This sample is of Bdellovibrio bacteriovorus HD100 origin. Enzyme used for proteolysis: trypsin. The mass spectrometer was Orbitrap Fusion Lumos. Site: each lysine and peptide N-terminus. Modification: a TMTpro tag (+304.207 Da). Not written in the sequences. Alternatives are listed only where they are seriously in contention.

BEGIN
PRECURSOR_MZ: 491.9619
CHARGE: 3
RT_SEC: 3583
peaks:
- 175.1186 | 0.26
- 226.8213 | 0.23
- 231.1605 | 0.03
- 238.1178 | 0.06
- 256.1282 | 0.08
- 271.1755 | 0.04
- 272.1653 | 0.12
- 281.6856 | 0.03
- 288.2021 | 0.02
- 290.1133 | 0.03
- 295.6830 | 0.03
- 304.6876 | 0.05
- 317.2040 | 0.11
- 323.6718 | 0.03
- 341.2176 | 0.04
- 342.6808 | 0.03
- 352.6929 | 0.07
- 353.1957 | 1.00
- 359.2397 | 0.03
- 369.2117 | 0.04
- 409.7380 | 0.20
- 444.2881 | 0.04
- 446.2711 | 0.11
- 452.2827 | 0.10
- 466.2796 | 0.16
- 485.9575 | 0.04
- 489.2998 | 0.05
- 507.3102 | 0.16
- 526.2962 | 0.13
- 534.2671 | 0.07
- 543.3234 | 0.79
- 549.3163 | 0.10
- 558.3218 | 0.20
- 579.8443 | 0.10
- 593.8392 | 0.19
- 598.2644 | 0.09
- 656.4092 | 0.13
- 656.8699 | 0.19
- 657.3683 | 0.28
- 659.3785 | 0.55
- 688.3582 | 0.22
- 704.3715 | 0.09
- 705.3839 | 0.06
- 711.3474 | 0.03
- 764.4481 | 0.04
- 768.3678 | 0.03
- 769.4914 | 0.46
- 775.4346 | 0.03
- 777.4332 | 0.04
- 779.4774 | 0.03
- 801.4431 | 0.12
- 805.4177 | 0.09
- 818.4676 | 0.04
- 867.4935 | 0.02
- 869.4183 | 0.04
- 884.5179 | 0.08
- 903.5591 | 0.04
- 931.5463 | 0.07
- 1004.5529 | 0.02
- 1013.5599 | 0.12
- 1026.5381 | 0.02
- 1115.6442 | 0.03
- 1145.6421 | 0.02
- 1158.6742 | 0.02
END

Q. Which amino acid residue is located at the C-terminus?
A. Arginine [R].

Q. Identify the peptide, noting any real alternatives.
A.
1. REDLIPSALR, probability 99%

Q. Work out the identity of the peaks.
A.
  175.1186 y1
  231.1605 b1 2+
  238.1178 internal PSA-H2O
  256.1282 internal PSA
  271.1755 y2-NH3
  272.1653 y5 2+
  288.2021 y2
  295.6830 b2 2+
  353.1957 b3 2+
  359.2397 y3
  369.2117 internal IPSA
  409.7380 b4 2+
  446.2711 y4
  466.2796 b5 2+
  485.9575 precursor-H2O 3+
  526.2962 y5-NH3
  543.3234 y5
  549.3163 b7-H2O 2+
  558.3218 b7 2+
  593.8392 b8 2+
  656.4092 y6
  688.3582 b3-NH3
  705.3839 b3
  769.4914 y7
  801.4431 b4-NH3
  818.4676 b4
  867.4935 y8-NH3
  884.5179 y8
  903.5591 a5
  931.5463 b5
  1013.5599 y9
  1115.6442 b7

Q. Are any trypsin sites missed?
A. The peptide has 1, after R1.

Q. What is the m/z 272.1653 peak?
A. The ion observed at m/z 272.1653 is y5 2+. It represents the last 5 residues (PSALR), charge 2+.

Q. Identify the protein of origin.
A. PilZ domain-containing protein (Bd3737, Q6MH26), residues 53 to 62.

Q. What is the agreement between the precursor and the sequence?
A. The m/z should be 491.9618 in theory, so the error is +0.2 ppm.